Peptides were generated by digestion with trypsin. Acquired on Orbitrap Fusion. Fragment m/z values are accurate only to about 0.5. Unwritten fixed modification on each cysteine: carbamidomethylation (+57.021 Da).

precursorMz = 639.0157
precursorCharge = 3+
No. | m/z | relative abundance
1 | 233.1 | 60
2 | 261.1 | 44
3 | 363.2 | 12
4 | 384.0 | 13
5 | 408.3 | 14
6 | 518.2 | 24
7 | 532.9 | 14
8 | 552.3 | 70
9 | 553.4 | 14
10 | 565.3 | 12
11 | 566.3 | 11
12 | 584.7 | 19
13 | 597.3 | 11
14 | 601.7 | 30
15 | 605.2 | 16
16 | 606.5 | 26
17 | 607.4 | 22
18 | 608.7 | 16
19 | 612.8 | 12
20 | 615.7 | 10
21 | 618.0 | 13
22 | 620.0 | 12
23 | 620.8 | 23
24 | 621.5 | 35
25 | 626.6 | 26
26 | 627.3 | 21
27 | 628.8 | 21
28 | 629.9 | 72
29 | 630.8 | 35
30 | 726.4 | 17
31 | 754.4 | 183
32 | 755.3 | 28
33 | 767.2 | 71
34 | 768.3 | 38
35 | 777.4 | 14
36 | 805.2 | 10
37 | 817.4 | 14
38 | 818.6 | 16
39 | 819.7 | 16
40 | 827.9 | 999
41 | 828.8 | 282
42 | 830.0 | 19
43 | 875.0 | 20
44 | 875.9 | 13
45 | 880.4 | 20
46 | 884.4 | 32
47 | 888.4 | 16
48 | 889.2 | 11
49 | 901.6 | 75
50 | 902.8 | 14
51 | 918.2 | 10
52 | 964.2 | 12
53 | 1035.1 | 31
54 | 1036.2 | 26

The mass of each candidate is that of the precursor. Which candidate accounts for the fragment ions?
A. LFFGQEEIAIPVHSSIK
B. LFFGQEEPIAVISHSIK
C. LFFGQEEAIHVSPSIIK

Selected: A, LFFGQEEIAIPVHSSIK.

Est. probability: 99%
Ion assignments: {"y7": 767.2, "y8 +I": 880.4, "y14++": 754.4, "y15++ +F": 827.9, "y15+++": 552.3, "y16++ +F": 901.6, "b2 +LF": 261.1, "b9++": 518.2, "y7 M+1": 768.3}